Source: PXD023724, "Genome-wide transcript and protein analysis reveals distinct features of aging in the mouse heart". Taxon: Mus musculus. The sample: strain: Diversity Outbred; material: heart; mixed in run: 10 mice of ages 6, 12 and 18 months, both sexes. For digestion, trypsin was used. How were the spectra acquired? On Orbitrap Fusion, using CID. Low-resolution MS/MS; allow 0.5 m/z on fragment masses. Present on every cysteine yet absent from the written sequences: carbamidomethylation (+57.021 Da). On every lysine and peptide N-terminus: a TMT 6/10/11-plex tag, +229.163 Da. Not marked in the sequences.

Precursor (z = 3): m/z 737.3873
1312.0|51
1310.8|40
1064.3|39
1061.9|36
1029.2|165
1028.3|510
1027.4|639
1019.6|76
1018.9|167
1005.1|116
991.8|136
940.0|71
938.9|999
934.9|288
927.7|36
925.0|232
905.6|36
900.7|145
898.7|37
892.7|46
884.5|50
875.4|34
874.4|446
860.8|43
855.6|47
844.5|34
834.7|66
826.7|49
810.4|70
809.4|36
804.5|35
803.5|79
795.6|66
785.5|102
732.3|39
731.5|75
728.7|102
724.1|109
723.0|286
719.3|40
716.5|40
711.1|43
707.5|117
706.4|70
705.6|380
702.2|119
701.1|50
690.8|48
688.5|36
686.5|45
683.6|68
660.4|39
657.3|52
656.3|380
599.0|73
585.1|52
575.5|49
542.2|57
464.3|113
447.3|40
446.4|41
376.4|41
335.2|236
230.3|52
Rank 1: no confident match